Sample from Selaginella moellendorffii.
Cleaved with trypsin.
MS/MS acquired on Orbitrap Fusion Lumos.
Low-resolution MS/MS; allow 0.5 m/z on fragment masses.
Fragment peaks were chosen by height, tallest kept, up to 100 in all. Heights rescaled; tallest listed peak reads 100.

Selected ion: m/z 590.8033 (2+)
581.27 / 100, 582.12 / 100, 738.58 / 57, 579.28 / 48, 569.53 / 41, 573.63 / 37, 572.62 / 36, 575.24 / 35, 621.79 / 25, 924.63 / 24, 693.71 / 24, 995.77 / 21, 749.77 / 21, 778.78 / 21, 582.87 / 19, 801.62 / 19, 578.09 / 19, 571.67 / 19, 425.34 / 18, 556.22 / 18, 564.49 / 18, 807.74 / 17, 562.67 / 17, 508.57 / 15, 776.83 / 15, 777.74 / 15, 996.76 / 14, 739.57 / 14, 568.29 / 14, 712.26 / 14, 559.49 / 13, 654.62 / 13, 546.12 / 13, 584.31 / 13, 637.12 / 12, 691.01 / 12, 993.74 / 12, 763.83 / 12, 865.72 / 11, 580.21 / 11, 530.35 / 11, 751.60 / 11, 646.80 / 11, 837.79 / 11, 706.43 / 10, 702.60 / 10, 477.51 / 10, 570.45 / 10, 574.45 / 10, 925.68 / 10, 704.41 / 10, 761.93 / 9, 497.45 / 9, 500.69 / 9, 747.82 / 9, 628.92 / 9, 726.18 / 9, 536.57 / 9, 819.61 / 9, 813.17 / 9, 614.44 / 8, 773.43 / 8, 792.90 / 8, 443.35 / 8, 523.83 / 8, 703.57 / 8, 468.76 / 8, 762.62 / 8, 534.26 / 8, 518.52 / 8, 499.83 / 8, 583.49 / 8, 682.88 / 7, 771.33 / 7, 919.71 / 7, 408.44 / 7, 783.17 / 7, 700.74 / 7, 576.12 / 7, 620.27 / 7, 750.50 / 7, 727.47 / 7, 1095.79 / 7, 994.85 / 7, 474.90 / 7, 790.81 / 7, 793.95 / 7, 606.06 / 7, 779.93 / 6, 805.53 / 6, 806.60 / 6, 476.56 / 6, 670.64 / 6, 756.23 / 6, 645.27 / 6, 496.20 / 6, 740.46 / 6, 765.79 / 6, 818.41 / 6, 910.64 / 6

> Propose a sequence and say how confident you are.
- GQASVFDLTSR (0.95)

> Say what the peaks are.
mz,ion
738.58,y6+
924.63,y8+
995.77,y9+
801.62,b8-NH3+
425.34,b5-H2O+
996.76,y9+ M+1
739.57,y6+ M+1
837.79,y7+
925.68,y8+ M+1
443.35,b5+
919.71,b9+
476.56,y4+
818.41,b8+

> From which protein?
Conserved oligomeric Golgi complex subunit 3 (SELMODRAFT_113648, D8SCD4), residues 570 to 580.

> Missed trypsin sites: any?
There are none.

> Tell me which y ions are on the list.
y4, y6, y7, y8 and y9.

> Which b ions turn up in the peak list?
b5, b8 and b9.